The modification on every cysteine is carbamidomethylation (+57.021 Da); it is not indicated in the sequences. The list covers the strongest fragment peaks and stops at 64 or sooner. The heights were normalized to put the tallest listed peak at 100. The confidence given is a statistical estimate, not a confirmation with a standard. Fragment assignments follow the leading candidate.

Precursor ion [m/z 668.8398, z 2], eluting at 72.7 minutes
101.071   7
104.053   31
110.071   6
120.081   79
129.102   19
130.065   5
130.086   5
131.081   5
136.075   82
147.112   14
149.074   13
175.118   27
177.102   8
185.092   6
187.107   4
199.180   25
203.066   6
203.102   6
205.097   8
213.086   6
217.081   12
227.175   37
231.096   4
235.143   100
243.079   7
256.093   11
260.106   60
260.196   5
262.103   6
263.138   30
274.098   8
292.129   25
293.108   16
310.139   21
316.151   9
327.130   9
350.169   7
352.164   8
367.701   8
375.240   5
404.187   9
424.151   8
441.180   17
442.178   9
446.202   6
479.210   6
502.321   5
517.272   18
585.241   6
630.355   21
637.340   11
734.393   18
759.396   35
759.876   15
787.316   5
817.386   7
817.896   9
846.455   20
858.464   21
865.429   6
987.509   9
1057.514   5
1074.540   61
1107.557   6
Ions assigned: Y immonium (136.075); y1 (175.118); a2 (235.143); b2 (263.138); internal-VSE (316.151); b3 (350.169); y3 (404.187); b4 (479.210); y4 (517.272); y5 (630.355); y6 (759.396); y7 (858.464); y8 (987.509); y9-NH3 (1057.514); y9 (1074.540)
Call: YVSEVEIINDR (confidence 99%)
Mods: none; Error: -1.5 ppm; Intensity explained: 41%; Species: Homo sapiens; Precursor neutral mass: 1335.665 Da; Residues whose order the peaks leave open: Y1-V2, N9-D10

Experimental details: The material is from Homo sapiens. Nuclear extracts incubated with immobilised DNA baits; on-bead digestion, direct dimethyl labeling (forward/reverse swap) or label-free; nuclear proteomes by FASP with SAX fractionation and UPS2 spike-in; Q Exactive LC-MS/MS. Conditions of this sample: strain: K562; treatment: none (nuclear proteome); extract: nuclear extract, FASP digest; method: label-free, SAX fractionation; fraction: SAX pH 5. Tandem mass spectra were obtained by HCD.